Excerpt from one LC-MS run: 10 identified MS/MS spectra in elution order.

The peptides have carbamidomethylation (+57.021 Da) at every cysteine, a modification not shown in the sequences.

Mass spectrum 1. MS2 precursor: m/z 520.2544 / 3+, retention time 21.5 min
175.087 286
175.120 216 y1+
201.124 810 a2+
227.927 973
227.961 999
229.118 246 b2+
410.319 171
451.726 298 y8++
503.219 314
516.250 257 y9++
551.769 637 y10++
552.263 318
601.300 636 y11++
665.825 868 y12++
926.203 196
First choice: DLEVAEGGQAERER
Estimated confidence: 0.90

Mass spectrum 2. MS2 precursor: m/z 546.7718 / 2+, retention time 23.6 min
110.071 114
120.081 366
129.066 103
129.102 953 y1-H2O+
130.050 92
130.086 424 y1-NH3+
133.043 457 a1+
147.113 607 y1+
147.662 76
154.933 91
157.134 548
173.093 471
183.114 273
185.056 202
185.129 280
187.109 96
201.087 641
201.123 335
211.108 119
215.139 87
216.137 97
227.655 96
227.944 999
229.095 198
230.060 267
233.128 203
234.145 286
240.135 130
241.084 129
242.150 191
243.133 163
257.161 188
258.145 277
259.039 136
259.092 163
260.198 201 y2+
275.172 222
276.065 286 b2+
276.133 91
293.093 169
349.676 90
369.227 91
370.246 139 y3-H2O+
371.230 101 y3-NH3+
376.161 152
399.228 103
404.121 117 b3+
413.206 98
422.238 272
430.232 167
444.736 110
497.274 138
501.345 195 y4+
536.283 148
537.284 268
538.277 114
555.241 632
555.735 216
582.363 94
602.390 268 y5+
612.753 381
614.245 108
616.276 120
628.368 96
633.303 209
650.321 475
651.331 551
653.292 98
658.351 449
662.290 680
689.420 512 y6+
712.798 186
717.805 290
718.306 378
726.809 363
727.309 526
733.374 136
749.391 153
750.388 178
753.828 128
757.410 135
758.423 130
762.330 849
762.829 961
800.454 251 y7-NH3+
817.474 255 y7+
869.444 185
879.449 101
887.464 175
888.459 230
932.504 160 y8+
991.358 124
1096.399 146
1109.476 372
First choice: CDQSTLQIK
Estimated confidence: 0.99
Probable second peptide in the scan: KKELEEEVNNFQK (3+, m/z 545.62): y2+ 275.172; y3+ 422.238; y4+ 536.283; b5+ 628.368; y6+ 749.391; b6+ 757.410

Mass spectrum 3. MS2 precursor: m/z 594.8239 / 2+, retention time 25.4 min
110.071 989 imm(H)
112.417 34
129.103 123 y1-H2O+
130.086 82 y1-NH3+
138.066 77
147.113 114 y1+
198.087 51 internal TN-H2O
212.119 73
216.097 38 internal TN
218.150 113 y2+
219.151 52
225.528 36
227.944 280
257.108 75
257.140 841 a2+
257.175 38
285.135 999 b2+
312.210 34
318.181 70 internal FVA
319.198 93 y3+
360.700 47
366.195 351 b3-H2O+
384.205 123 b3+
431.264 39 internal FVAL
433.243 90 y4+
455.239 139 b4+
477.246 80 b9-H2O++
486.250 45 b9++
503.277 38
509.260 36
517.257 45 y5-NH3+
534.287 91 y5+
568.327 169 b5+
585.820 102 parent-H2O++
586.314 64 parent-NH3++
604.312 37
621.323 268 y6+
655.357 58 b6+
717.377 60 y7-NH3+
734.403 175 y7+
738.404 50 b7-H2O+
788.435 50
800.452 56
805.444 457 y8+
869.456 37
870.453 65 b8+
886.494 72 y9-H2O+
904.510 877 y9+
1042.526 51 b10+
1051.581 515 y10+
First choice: HFVALSTNTAK
Estimated confidence: 0.99

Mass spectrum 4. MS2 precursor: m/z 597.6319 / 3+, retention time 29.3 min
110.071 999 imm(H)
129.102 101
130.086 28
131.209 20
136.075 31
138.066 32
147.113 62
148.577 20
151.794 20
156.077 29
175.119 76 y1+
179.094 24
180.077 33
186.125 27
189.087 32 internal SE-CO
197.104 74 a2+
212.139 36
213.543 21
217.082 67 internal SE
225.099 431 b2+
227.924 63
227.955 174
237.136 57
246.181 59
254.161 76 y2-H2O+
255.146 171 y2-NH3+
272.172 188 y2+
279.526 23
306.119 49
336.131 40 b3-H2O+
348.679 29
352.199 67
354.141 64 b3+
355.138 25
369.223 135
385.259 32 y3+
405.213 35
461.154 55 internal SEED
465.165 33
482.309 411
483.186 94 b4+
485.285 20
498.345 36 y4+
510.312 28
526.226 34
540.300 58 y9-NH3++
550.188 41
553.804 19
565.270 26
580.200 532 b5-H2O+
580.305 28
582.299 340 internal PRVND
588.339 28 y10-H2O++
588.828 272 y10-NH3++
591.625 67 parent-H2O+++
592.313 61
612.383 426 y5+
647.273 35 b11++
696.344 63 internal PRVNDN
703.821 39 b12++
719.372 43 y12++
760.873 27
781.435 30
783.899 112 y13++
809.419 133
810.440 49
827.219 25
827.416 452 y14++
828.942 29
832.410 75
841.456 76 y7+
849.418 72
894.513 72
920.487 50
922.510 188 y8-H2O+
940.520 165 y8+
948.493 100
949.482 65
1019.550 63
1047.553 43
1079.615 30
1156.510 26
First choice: HSEEDPRVNDNLIPR
Estimated confidence: 0.99

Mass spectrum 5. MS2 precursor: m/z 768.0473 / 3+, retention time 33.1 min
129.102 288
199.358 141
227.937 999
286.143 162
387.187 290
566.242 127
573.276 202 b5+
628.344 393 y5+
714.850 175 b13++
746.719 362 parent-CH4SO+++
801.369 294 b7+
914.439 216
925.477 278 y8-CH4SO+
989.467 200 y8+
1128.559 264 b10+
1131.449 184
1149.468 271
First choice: NRSNTPMLVDGKDVM(+15.99)PEINR
Estimated confidence: 0.90

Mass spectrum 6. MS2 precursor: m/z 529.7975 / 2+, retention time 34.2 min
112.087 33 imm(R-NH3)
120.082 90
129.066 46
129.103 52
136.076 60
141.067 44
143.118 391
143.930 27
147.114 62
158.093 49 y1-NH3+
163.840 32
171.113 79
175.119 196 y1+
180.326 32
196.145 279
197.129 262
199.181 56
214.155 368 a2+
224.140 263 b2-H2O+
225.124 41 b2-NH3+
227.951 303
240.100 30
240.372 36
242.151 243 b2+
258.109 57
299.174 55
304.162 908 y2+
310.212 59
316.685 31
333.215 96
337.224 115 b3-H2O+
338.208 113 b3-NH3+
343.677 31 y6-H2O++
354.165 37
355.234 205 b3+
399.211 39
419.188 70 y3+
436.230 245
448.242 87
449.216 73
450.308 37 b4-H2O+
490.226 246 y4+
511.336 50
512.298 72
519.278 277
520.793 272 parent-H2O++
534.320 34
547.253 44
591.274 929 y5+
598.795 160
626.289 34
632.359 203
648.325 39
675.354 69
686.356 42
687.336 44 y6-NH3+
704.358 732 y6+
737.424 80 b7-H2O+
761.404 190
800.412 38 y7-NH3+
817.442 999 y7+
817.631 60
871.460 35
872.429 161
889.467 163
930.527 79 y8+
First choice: QLLLTADER
Estimated confidence: 0.99
Probable second peptide in the scan: GIQEIADSVK (2+, m/z 530.29): y1+ 147.114; b2+ 171.113; b3+ 299.174; y3+ 333.215; y4+ 448.242; y5+ 519.278; y6+ 632.359; y7+ 761.404; y8+ 889.467

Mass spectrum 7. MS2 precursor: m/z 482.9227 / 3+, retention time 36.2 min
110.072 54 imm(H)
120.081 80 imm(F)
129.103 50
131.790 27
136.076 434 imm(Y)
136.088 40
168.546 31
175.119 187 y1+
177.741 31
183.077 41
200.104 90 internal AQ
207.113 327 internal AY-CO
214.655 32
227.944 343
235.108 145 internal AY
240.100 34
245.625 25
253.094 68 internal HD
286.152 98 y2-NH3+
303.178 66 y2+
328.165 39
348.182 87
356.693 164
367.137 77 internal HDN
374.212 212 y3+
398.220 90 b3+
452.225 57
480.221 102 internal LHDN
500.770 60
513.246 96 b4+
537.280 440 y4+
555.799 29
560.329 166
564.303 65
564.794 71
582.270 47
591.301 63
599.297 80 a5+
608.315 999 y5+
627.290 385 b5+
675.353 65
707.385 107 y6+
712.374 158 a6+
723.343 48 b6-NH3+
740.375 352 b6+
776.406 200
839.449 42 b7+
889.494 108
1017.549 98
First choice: FLHDNIVAYAQR
Estimated confidence: 0.99

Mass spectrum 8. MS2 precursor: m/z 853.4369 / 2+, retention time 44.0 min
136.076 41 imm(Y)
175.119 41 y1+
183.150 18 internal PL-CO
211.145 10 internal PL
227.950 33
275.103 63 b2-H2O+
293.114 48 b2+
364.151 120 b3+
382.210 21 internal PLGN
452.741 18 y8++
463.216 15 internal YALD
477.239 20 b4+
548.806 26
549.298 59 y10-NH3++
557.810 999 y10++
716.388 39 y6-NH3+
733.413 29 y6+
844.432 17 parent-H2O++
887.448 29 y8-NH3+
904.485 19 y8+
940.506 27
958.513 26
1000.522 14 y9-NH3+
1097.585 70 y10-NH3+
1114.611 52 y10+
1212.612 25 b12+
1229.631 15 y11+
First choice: (+42.01)-SYALDPLGNPAAYRR
Estimated confidence: 0.99

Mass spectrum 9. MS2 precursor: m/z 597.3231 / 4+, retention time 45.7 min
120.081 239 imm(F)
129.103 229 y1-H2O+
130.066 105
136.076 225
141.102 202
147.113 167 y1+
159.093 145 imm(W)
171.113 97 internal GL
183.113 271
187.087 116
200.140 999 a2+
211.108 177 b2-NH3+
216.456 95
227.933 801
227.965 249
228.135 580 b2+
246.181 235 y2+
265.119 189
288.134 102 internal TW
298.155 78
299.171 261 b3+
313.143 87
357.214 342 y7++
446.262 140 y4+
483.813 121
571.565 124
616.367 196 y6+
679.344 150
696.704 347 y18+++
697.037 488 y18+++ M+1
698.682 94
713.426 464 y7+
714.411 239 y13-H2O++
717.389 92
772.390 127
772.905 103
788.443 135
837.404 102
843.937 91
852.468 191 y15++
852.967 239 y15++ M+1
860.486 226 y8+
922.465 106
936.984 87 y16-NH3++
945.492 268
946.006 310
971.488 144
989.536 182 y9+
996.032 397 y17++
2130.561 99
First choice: NLAPTWEELSKKEFPGLAEVK
Estimated confidence: 0.99

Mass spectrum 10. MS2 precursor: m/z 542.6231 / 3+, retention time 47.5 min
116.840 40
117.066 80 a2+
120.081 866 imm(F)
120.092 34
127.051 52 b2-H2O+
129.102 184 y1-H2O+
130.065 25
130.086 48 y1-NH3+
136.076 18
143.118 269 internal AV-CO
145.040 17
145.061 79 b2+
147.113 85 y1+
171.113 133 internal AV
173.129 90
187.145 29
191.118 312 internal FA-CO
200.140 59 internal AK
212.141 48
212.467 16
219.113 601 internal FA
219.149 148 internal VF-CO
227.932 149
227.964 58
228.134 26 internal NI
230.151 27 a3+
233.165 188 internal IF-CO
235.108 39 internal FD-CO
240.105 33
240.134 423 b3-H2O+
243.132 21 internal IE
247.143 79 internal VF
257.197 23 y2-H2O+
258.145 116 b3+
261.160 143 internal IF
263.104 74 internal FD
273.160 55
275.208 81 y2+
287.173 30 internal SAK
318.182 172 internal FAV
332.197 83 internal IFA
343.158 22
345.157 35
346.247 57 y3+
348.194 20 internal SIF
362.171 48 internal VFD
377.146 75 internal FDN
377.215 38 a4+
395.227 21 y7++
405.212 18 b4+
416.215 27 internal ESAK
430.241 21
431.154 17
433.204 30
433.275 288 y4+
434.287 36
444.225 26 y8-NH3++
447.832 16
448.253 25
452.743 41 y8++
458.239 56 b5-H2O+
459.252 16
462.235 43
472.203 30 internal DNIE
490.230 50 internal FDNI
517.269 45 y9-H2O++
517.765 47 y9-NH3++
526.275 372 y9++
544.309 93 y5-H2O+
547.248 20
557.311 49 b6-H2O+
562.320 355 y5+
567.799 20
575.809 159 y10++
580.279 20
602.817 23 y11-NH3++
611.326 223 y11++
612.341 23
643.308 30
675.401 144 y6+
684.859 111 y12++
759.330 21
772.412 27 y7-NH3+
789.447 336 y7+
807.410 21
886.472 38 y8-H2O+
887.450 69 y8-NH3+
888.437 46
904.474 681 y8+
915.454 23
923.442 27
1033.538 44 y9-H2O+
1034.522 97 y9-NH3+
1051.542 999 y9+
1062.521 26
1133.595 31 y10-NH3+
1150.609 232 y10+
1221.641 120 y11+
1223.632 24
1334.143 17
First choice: GSIFAVFDNIESAKK
Estimated confidence: 0.99

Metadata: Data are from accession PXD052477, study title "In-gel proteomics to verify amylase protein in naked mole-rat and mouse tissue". Species listed for the study: Mus musculus and Heterocephalus glaber. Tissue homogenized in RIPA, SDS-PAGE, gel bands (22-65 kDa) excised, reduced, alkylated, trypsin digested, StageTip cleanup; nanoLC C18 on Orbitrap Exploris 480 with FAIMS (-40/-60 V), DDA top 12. Sample conditions: extract: in-gel tryptic digest. Enzyme: trypsin. Acquired on Orbitrap Exploris 480 with HCD.